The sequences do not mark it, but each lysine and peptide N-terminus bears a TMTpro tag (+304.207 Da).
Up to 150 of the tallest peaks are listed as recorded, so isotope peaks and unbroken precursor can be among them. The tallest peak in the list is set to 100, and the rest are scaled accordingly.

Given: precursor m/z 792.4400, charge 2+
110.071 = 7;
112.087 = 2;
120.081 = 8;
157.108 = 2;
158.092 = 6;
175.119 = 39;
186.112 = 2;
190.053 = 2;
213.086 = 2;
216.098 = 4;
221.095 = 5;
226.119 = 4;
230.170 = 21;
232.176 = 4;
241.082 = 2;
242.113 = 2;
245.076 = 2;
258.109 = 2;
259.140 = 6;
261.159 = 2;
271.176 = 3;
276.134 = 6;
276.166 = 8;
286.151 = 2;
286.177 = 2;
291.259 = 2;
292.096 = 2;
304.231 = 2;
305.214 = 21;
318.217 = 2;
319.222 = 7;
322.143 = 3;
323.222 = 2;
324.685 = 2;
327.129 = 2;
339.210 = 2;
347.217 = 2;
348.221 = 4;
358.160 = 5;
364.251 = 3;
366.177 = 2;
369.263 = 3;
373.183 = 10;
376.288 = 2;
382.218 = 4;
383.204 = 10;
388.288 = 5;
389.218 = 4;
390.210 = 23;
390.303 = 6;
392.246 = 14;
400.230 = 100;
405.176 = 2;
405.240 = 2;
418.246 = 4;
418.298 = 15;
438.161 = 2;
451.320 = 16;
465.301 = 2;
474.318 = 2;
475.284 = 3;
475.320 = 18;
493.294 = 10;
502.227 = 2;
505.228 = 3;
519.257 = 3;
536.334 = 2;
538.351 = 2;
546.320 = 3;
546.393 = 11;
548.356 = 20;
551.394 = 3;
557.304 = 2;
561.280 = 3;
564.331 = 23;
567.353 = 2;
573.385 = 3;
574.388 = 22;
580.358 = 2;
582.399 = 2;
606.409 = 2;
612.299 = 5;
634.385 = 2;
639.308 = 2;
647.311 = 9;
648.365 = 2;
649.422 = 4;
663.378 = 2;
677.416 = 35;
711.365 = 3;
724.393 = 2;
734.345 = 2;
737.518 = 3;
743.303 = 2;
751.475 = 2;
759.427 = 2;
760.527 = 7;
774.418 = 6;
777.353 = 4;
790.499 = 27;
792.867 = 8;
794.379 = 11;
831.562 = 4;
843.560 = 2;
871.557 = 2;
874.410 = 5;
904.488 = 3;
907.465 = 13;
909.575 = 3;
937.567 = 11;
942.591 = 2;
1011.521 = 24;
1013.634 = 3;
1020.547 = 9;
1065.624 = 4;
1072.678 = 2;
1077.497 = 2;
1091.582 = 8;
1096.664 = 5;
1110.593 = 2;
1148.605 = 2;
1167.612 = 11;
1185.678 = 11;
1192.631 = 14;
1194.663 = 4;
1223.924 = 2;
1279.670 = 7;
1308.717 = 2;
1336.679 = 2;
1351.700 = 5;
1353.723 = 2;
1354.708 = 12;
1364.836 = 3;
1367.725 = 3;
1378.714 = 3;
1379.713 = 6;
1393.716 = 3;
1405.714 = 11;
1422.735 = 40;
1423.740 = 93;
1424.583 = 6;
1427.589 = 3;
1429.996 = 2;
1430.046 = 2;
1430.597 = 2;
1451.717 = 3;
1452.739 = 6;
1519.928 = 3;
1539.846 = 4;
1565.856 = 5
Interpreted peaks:
  112.087 imm(R-NH3)
  120.081 imm(F)
  157.108 y1-H2O+
  158.092 y1-NH3+
  175.119 y1+
  259.140 y2-NH3+
  276.166 y2+
  286.177 internal-TAL
  305.214 cleaved tag
  364.251 a1+
  373.183 y3-NH3+
  389.218 internal-LFQ
  390.210 y3+
  392.246 b1+
  405.176 internal-FQE
  465.301 a2+
  475.284 b2-H2O+
  493.294 b2+
  502.227 y4-NH3+
  519.257 y4+
  536.334 a3+
  546.320 b3-H2O+
  564.331 b3+
  647.311 y5+
  649.422 a4+
  677.416 b4+
  777.353 y6-NH3+
  790.499 b5+
  794.379 y6+
  907.465 y7+
  909.575 a6+
  937.567 b6+
  1020.547 y8+
  1065.624 b7+
  1091.582 y9+
  1192.631 y10+
  1194.663 b8+
  1308.717 b9+
First choice: STALLFQENTR
Confidence in the match: very strong, 99%
Explained intensity: 33%; Bond coverage: 10 of 10; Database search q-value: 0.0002; Protein match: 4-hydroxybenzoate polyprenyltransferase, mitochondrial (Coq2, Q66JT7); Residues: 266-276; Organism: Mus musculus; Observed mass: 1582.865 Da; Order not fixed by the main ion series: none

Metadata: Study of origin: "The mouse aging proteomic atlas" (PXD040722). Organism: Mus musculus. Conditions of this sample: strain: C57BL/6J; genotype: wild type; mixed in run: ages 6, 15, 24 and 30 months. Proteins were subjected to digestion with trypsin. The peptides were measured on Orbitrap Fusion Lumos.